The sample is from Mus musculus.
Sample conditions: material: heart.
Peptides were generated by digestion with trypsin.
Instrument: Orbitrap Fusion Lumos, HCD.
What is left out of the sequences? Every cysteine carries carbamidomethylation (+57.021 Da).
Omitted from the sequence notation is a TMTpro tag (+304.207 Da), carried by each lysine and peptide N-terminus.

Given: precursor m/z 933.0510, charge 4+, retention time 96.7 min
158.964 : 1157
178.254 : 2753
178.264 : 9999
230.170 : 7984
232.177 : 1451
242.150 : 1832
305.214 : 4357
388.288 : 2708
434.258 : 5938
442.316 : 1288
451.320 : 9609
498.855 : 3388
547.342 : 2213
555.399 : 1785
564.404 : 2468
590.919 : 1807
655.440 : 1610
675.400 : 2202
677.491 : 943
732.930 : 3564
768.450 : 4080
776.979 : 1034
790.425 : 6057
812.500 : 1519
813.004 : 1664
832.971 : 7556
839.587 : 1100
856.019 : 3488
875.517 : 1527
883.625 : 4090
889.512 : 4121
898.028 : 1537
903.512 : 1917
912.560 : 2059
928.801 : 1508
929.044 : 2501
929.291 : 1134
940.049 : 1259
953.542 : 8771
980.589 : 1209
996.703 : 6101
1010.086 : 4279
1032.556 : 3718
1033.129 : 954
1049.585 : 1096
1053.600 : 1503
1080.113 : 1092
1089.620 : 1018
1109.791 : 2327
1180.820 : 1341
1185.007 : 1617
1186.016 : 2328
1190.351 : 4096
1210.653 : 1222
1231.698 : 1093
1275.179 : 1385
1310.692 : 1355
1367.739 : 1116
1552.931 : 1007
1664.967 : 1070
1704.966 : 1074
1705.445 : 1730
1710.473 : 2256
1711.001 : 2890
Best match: EIQDLEKAELQISANEEAILKK
ID confidence: almost certain
Monoisotopic mass: 3728.1718 Da; Matched intensity: 70%; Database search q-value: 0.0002; From protein: Palmdelphin (Palmd, Q9JHU2); Position in protein: 88-109
Ions assigned: 451.320 y1, 953.542 b11(2+), 832.971 b9(2+), 996.703 y3, 790.425 b4, 434.258 b1, 305.214 tag ion, 1010.086 b12(2+), 889.512 b10(2+), 883.625 y2, 768.450 b8(2+), 1032.556 b6, 732.930 b7(2+), 856.019 y10(2+), 498.855 y3(2+), 1711.001 y10, 929.044 precursor-17(4+) isotope, 1109.791 y4, 547.342 b2, 675.400 b3, 912.560 y11(2+), 903.512 b5, 242.150 int. IQ, 590.919 y5(2+), 555.399 y4(2+), 813.004 y9(2+) isotope, 655.440 y6(2+), 875.517 a5, 812.500 y9(2+), 928.801 precursor-17(4+), 1053.600 b13(2+), 1275.179 b17(2+), 1310.692 b18(2+), 1180.820 y5, 442.316 y2(2+), 1210.653 b16(2+), 980.589 y18(3+), 929.291 precursor-17(4+) 2nd isotope, 1080.113 b14-18(2+), 776.979 y8(2+), 1033.129 y13(2+)